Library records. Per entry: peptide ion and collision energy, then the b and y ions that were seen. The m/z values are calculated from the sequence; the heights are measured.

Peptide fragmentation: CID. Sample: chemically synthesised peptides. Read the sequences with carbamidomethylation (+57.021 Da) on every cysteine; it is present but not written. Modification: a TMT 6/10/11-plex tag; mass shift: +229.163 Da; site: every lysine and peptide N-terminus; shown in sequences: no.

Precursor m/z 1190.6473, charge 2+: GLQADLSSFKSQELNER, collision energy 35
```
#1 (400.276, 11) = b2
#2 (418.204, 1) = y3
#3 (528.334, 15) = b3
#4 (531.289, 7) = y4
#5 (599.371, 6) = b4
#6 (660.331, 6) = y5
#7 (714.398, 100) = b5
#8 (733.894, 2) = y10(2+)
#9 (777.410, 2) = y11(2+)
#10 (788.390, 1) = y6
#11 (827.482, 9) = b6
#12 (833.952, 68) = y12(2+)
#13 (860.985, 6) = b12(2+)
#14 (875.422, 20) = y7
#15 (891.465, 6) = y13(2+)
#16 (914.514, 9) = b7
#17 (925.507, 7) = b13(2+)
#18 (926.984, 2) = y14(2+)
#19 (982.049, 16) = b14(2+)
#20 (991.013, 4) = y15(2+)
#21 (1001.547, 7) = b8
#22 (1039.070, 4) = b15(2+)
#23 (1047.555, 3) = y16(2+)
#24 (1103.591, 39) = b16(2+)
#25 (1232.680, 9) = y8
#26 (1379.748, 13) = y9
#27 (1466.780, 12) = y10
#28 (1505.873, 15) = b10
#29 (1553.812, 29) = y11
#30 (1592.905, 1) = b11
#31 (1666.896, 52) = y12
#32 (1720.963, 1) = b12
#33 (1781.923, 11) = y13
#34 (1850.006, 10) = b13
#35 (1852.960, 9) = y14
#36 (1981.019, 4) = y15
```

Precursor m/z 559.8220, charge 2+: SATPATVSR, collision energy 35
```
#1 (175.119, 26) = y1
#2 (231.637, 8) = y4(2+)
#3 (262.151, 7) = y2
#4 (315.682, 6) = y6(2+)
#5 (317.202, 36) = b1
#6 (361.219, 10) = y3
#7 (366.206, 4) = y7(2+)
#8 (388.239, 35) = b2
#9 (401.725, 10) = y8(2+)
#10 (462.267, 14) = y4
#11 (489.287, 100) = b3
#12 (533.304, 32) = y5
#13 (586.340, 6) = b4
#14 (630.357, 88) = y6
#15 (657.377, 44) = b5
#16 (731.405, 40) = y7
#17 (758.425, 71) = b6
#18 (802.442, 58) = y8
#19 (857.493, 50) = b7
#20 (944.525, 60) = b8
```

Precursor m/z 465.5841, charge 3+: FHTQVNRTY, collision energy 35
```
#1 (182.081, 7) = y1
#2 (257.652, 19) = b2(2+)
#3 (283.129, 5) = y2
#4 (308.176, 37) = b3(2+)
#5 (326.674, 1) = y5(2+)
#6 (372.206, 38) = b4(2+)
#7 (377.239, 14) = b1
#8 (390.704, 5) = y6(2+)
#9 (421.740, 20) = b5(2+)
#10 (439.230, 9) = y3
#11 (441.227, 36) = y7(2+)
#12 (478.761, 3) = b6(2+)
#13 (509.757, 2) = y8(2+)
#14 (514.298, 80) = b2
#15 (553.273, 59) = y4
#16 (556.812, 2) = b7(2+)
#17 (607.336, 8) = b8(2+)
#18 (615.345, 12) = b3
#19 (652.341, 100) = y5
#20 (743.404, 1) = b4
#21 (780.400, 21) = y6
#22 (881.448, 4) = y7
```

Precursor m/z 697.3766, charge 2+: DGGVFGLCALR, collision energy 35
```
#1 (288.203, 3) = y2
#2 (345.197, 49) = b1
#3 (359.240, 7) = y3
#4 (402.219, 9) = b2
#5 (459.240, 28) = b3
#6 (519.271, 9) = y4
#7 (558.308, 52) = b4
#8 (632.355, 6) = y5
#9 (689.376, 23) = y6
#10 (705.377, 28) = b5
#11 (762.398, 53) = b6
#12 (836.445, 48) = y7
#13 (875.482, 45) = b7
#14 (935.513, 11) = y8
#15 (992.535, 13) = y9
#16 (1035.513, 26) = b8
#17 (1049.556, 100) = y10
#18 (1106.550, 40) = b9
#19 (1219.634, 31) = b10
```

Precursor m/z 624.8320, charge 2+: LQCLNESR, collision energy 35
```
#1 (175.119, 1) = y1
#2 (262.151, 57) = y2
#3 (343.254, 17) = b1
#4 (391.194, 1) = y3
#5 (453.709, 2) = y7(2+)
#6 (471.313, 27) = b2
#7 (505.237, 9) = y4
#8 (618.321, 8) = y5
#9 (631.344, 10) = b3
#10 (744.428, 20) = b4
#11 (778.351, 14) = y6
#12 (858.471, 33) = b5
#13 (906.410, 33) = y7
#14 (987.513, 100) = b6
#15 (1074.545, 19) = b7
```